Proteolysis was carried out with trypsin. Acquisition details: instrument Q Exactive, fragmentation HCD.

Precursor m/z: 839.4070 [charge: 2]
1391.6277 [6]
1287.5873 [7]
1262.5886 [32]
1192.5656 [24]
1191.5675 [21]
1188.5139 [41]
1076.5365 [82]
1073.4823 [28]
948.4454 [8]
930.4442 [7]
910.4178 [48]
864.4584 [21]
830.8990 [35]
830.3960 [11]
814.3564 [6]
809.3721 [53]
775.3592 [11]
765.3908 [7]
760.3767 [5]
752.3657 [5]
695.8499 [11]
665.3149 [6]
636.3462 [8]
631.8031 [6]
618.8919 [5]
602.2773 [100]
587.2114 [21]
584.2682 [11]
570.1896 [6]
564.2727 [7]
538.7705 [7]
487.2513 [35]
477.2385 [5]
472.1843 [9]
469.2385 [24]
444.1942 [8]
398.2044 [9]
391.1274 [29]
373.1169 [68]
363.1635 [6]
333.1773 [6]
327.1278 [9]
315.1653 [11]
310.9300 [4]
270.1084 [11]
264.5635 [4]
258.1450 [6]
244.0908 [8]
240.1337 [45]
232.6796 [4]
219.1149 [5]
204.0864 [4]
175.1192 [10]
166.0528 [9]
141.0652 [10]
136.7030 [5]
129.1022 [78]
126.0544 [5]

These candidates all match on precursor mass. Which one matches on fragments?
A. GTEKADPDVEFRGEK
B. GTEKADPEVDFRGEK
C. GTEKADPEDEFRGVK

A

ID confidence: 99%
Annotation:
y1-H2O 129.10
b2-H2O 141.07
y2-H2O 258.15
b3-H2O 270.11
y3-H2O 315.17
y3 333.18
b4-H2O 398.20
b5-H2O 469.24
b5 487.25
y9++ 538.77
b6-H2O 584.27
b6 602.28
y11++ 631.80
y5 636.35
y12++ 695.85
y13++ 760.38
y6 765.39
b8 814.36
prec-H2O++ 830.40
prec-NH3++ 830.90
y7 864.46
y9 1076.54
y10 1191.57
y10 iso1 1192.57
y11 1262.59
Apparently also in the isolation window: ENM[Oxidation]VDYTGSTSSQSR (2+, m/z 839.35): y1 175.12, b2 244.09, b3 391.13, y4 477.24, y5 564.27, y8 809.37, y9 910.42, y10 1073.48, y11 1188.51, y12 1287.59